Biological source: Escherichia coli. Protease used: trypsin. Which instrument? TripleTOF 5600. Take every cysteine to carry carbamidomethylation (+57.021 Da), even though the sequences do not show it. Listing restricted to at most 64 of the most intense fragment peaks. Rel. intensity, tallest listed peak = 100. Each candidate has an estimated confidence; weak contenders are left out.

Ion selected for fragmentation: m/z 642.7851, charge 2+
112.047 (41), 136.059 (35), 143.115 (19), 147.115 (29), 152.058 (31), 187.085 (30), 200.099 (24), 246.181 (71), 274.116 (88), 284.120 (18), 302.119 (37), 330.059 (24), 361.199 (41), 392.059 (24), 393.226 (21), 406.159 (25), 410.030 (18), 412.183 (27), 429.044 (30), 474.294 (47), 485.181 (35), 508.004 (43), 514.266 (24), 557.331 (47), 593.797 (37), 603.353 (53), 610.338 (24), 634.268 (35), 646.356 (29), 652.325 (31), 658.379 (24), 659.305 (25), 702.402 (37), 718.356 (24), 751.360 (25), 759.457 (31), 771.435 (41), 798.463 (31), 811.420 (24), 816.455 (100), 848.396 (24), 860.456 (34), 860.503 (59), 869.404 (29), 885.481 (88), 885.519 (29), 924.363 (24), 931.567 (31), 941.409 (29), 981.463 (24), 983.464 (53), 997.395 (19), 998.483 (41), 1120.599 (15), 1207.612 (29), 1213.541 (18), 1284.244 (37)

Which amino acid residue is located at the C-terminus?
Lysine (K)

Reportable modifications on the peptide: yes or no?
Yes, the following: phosphorylation on S4.

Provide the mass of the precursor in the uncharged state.
The neutral mass is 1283.556 Da, from (m/z − 1.00728) × 2.

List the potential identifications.
DWNS[Phospho]VEIDVK
Posterior probability: 0.99

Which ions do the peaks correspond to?
147.115 y1 | 246.181 y2 | 274.116 a2 | 302.119 b2 | 474.294 y4 | 485.181 b4-H3PO4 | 593.797 prec-H3PO4++ | 634.268 prec-NH3++ | 702.402 y6 | 771.435 y7-H3PO4 | 869.404 y7 | 885.481 y8-H3PO4 | 924.363 b7 | 941.409 b8-H3PO4 | 983.464 y8

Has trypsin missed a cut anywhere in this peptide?
Zero.

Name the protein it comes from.
Protein YgiW (ygiW, P0ADU6), residues 114 to 123.

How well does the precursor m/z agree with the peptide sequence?
The expected m/z is 642.7790, making the error +9.5 ppm.